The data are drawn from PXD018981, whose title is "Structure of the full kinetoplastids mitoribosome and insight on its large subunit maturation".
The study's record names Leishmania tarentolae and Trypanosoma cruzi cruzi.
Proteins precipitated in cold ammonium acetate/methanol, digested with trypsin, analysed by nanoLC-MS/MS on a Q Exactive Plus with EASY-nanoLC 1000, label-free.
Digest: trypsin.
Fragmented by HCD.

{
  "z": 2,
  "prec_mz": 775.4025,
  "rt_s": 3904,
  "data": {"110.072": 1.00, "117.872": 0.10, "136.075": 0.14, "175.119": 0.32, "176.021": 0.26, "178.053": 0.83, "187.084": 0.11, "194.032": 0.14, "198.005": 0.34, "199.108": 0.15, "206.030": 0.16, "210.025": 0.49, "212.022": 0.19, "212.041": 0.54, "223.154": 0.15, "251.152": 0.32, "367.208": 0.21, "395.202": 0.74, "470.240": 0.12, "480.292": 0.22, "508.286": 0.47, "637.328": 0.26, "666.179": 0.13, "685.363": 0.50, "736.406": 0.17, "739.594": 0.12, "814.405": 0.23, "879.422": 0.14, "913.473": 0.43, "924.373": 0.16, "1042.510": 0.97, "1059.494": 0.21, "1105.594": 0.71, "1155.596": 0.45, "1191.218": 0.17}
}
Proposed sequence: TGVHIEVEPTNPTR
Assignment confidence: probable, 90%
Modified residues: none
Chemical formula: C66H108N20O23
Intensity explained: 57%
Bond coverage: 6 of 13
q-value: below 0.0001
Order not fixed by the main ion series: T1-H4, P9-T13
Ions assigned:
- immonium H, 110.072
- y9, 1042.510
- b4, 395.202
- y6, 685.363
- b5, 508.286
- y10, 1155.596
- y8, 913.473
- y1, 175.119
- int. HI, 251.152
- b6, 637.328
- y7, 814.405
- a5, 480.292
- a4, 367.208
- b7, 736.406
- int. HI-CO, 223.154
- int. PT, 199.108
- y4-NH3, 470.240